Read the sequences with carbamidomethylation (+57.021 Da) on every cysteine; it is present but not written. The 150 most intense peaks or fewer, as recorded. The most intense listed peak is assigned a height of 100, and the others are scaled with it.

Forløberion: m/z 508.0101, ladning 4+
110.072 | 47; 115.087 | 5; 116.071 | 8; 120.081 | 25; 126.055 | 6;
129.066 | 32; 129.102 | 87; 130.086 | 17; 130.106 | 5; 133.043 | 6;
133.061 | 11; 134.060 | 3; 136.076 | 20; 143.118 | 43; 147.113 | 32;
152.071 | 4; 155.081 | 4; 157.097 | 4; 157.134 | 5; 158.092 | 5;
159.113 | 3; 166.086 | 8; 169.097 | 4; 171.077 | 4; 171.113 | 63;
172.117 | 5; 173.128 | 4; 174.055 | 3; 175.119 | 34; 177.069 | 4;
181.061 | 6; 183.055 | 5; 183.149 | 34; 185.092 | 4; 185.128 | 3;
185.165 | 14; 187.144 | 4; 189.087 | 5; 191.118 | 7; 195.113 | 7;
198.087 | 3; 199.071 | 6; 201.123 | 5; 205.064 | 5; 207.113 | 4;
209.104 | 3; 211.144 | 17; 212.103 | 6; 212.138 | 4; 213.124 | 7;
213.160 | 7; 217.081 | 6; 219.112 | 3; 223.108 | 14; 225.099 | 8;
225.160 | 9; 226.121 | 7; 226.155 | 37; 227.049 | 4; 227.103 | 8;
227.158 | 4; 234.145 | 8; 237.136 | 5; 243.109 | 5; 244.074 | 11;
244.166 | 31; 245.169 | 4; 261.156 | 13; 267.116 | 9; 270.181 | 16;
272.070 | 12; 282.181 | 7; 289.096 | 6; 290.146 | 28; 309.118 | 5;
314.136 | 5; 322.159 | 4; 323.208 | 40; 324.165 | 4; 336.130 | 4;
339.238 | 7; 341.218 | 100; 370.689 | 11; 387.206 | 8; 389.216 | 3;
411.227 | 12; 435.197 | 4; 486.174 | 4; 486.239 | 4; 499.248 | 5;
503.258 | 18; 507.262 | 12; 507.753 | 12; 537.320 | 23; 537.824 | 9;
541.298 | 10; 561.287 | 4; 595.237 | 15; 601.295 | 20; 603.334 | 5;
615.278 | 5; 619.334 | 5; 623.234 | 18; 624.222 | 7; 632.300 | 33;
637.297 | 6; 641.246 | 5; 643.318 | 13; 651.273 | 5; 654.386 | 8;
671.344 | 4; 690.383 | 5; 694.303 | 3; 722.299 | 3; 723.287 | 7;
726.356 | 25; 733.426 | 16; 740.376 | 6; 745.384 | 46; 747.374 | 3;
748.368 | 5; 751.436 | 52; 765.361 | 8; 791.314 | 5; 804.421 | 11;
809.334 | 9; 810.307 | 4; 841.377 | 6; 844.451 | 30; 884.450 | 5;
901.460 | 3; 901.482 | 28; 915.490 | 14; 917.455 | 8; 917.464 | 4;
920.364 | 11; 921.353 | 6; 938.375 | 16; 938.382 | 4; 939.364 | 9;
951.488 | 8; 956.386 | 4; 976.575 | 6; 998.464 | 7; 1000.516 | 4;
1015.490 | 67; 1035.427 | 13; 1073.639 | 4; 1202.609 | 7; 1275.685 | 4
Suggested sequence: QCQSHVSEPPKPLAEPPK
Probability: 99%
PTMs: only the fixed ones; Precursor error: +0.7 ppm; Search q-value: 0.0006; Organism: Spodoptera frugiperda; Order taken from the database: Q1-C2, Q3-H5, V6-E8, P10-K11, A14-E15
Peak assignments:
110.07	imm(H)
129.10	y1-H2O
130.09	y1-NH3
130.11	y1-H2O 13C
133.04	imm(C(cam))
147.11	y1
171.11	y3 2+
226.16	y2-H2O
227.16	y2-H2O 13C
244.17	y2
245.17	y2 13C
272.07	b2-NH3
282.18	int. PLA
289.10	b2
314.14	int. SEP
323.21	y3-H2O
324.17	int. SHV
339.24	int. KPL
341.22	y3
411.23	int. PLAE
486.17	b4-H2O
537.32	y10 2+
537.82	y10 2+ 13C
541.30	y5
623.23	b5-H2O
624.22	b5-NH3
641.25	b5
654.39	y6
722.30	b6-H2O
723.29	b6-NH3
733.43	y7-H2O
751.44	y7
809.33	b7-H2O
938.38	b8-H2O
939.36	b8-NH3
956.39	b8
976.58	y9
1035.43	b9-H2O
1073.64	y10

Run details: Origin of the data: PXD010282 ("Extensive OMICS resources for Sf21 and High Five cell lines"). The study covers Spodoptera frugiperda and Trichoplusia ni. Conditions of this sample: strain: Sf21; material: cells; extract: tryptic peptides, high pH reversed-phase prefractionated; method: MaxQuant Andromeda peak list, HCD FTMS. The protein sample was treated with trypsin for digestion. Charge deconvolution was applied to those fragments whose charge was readable.